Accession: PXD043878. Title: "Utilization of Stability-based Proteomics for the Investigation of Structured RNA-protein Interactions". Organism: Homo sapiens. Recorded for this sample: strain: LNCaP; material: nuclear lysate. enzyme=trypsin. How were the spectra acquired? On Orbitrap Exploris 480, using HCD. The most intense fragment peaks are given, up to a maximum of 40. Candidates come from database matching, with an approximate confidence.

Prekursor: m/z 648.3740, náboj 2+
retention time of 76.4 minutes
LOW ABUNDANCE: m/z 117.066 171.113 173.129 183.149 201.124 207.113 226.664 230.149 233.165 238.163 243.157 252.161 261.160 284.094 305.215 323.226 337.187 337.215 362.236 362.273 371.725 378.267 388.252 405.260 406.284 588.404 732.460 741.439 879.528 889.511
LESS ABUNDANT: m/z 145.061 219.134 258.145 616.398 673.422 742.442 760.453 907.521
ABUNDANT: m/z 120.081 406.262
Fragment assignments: 117.07 GS-CO internal, 120.08 Imm-F, 145.06 GS internal, 171.11 IG internal, 201.12 y2-H2O, 219.13 y2, 233.17 FL-CO internal, 258.15 y3-H2O, 261.16 FL internal, 305.22 cleaved tag, 378.27 a1, 406.26 b1, 588.40 a3, 616.40 b3, 673.42 b4, 732.46 a5, 742.44 b5-H2O, 760.45 b5, 879.53 a6, 889.51 b6-H2O, 907.52 b6
Putative peptide: (+304.21)-TPIGSFLGSL, 0.99
Molecular formula: C54[13C]7H99N11[15N]2O17 | Monoisotopic mass: 1294.7457 Da | Cleavages seen: 6 of 9 | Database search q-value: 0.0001 | Protein match: Acetyl-CoA acetyltransferase, mitochondrial (ACAT1, P24752) | Species: Homo sapiens | Neutral mass: 1294.733 Da | Order not shown by the fragments: P2-I3, L7-G8, S9-L10